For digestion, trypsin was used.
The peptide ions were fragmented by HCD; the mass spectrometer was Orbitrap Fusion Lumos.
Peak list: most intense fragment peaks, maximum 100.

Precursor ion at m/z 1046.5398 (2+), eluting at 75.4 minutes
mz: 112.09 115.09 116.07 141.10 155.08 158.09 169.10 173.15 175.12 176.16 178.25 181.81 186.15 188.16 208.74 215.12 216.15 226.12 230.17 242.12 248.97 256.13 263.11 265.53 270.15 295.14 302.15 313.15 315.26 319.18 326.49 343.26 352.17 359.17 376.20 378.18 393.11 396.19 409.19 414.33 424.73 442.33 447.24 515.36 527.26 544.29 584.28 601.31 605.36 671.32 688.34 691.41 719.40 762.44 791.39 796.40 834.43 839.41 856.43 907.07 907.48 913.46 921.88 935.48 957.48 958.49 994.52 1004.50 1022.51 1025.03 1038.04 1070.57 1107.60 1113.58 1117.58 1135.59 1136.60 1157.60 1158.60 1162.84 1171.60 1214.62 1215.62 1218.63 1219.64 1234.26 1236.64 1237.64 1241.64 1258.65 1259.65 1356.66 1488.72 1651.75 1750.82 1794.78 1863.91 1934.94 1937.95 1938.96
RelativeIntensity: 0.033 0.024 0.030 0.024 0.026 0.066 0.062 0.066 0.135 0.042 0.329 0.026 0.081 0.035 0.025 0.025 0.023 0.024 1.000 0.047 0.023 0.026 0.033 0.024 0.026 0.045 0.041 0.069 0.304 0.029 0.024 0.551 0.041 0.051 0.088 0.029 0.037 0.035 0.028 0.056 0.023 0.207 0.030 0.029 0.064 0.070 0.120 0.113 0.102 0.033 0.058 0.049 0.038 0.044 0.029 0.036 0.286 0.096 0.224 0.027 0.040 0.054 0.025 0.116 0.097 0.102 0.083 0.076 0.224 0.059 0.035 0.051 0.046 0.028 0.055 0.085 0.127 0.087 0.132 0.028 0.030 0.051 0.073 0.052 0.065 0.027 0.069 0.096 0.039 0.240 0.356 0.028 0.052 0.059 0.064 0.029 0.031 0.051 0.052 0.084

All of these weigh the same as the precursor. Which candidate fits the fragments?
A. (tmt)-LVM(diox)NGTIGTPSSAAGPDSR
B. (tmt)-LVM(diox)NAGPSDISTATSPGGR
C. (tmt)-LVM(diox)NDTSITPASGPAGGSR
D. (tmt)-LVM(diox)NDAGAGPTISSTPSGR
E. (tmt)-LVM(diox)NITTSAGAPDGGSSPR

Best fit: C
How many b and y ions match? 5 for A, 6 for B, 21 for C, 8 for D and 5 for E.

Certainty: highly likely, 90%
Labelled peaks: 112.09 = Imm-R-NH3, 141.10 = int(PA-CO), 155.08 = int(GP), 158.09 = y1-NH3, 169.10 = int(PA), 175.12 = y1, 226.12 = int(GPA), 230.17 = intact tag, 242.12 = int(SGP), 256.13 = int(PAS), 263.11 = int(VM(diox)), 270.15 = int(TPA), 302.15 = y3-NH3, 313.15 = int(PASG), 315.26 = a1, 319.18 = y3, 343.26 = b1, 359.17 = y4-NH3, 376.20 = y4, 393.11 = int(M(diox)ND), 414.33 = a2, 442.33 = b2, 447.24 = y5, 527.26 = y6-NH3, 544.29 = y6, 584.28 = y7-NH3, 601.31 = y7, 605.36 = b3, 671.32 = y8-NH3, 688.34 = y8, 691.41 = a4, 719.40 = b4, 834.43 = b5, 839.41 = y10-NH3, 856.43 = y10, 907.48 = a6, 935.48 = b6, 957.48 = y11, 958.49 = y11 isotope, 994.52 = a7, 1004.50 = b7-H2O, 1022.51 = b7, 1038.04 = p-NH3 2+, 1070.57 = y12, 1107.60 = a8, 1117.58 = b8-H2O, 1135.59 = b8, 1157.60 = y13, 1218.63 = b9-H2O, 1219.64 = b9-H2O isotope, 1236.64 = b9, 1237.64 = b9 isotope, 1258.65 = y14, 1259.65 = y14 isotope, 1356.66 = y15-NH3